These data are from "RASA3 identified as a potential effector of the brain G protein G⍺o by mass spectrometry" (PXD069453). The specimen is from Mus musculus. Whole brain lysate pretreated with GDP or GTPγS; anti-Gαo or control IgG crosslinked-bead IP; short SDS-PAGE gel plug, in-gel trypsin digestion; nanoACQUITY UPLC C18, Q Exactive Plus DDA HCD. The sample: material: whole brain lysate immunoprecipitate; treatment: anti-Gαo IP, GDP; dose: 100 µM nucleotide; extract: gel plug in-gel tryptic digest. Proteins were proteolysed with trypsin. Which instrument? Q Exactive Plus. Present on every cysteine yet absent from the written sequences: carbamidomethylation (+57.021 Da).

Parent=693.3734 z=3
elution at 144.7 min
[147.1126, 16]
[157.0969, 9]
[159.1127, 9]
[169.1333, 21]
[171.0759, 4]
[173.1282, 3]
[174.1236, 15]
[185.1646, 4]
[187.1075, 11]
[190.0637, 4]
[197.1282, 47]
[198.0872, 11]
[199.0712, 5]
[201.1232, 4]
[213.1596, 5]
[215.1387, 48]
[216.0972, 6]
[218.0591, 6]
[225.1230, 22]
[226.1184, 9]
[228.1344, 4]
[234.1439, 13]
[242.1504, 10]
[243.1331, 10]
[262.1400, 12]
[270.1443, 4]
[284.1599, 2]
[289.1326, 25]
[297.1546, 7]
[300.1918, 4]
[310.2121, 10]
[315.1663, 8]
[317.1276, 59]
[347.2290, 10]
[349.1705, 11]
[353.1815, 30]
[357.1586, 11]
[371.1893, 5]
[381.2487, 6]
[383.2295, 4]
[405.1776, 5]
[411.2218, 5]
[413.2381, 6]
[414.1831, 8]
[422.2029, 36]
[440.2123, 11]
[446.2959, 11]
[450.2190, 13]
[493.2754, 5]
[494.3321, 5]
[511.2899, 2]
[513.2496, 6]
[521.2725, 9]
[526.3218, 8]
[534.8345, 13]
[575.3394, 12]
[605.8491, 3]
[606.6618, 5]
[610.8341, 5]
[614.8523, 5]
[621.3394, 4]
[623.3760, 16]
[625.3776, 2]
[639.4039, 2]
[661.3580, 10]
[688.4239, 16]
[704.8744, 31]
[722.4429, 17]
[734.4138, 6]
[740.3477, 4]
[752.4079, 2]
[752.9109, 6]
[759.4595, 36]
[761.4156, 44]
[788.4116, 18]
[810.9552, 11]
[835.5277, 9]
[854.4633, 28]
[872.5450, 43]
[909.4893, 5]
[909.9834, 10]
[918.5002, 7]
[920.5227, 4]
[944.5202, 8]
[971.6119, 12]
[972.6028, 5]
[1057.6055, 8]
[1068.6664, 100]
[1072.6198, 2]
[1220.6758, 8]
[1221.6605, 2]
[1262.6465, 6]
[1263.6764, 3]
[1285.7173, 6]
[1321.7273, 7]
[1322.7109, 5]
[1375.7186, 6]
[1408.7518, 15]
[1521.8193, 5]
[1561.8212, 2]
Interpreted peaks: {"y1": 147.1126, "a2": 215.1387, "b2-H2O": 225.1230, "b2": 243.1331, "y2": 262.1400, "internal-QSV-H2O": 297.1546, "internal-SVL": 300.1918, "internal-QSV": 315.1663, "y3": 349.1705, "b3-H2O": 353.1815, "b3": 371.1893, "b4-H2O": 440.2123, "y4": 450.2190, "y10(2+)": 610.8341, "y11(2+)": 661.3580, "y12(2+)": 704.8744, "y13-H2O(2+)": 752.4079, "y13-NH3(2+)": 752.9109, "y13(2+)": 761.4156, "y7": 788.4116, "y14(2+)": 810.9552, "y15(2+)": 854.4633, "y16-H2O(2+)": 909.4893, "y16-NH3(2+)": 909.9834, "y16(2+)": 918.5002, "y8": 944.5202, "y9": 1057.6055, "y10": 1220.6758, "y11": 1321.7273, "y12": 1408.7518, "y13": 1521.8193}
Putative peptide: ELQSVLSTYLRPLQTSDK (prob. 99%)
PTMs: none
Elemental formula: C91H152N24O31
Error: -3.4 ppm
Explained intensity: 35%
Bond coverage: 14 of 17
From protein: Rho guanine nucleotide exchange factor 7 (Arhgef7, Q9ES28)
Order taken from the database: E1-L2, P12-Q14